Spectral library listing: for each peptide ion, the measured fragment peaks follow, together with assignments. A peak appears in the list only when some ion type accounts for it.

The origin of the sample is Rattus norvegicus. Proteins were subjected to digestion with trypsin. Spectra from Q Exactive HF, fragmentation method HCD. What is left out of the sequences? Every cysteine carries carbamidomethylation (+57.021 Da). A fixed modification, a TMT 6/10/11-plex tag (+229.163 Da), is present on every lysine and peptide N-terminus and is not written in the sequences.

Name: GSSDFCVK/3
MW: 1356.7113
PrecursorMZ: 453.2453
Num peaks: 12
120.081 621 immonium F
133.043 245 immonium C(cam)
230.171 444 whole tag
376.276 999 y1
461.258 53 b3
475.345 370 y2
576.284 686 b4
635.378 110 y3
695.360 45 a5
723.352 147 b5
855.391 26 a6
883.383 35 b6
Confidence: 0.99

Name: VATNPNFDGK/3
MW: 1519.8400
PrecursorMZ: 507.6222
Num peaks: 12
120.081 353 immonium F
230.171 879 whole tag
329.239 110 b1
376.276 999 y1
400.277 122 b2
433.298 706 y2
483.314 94 b3-H2O
548.326 362 y3
587.372 100 a4
597.356 88 b4-H2O
615.367 633 b4
695.394 197 y4
Confidence: 0.99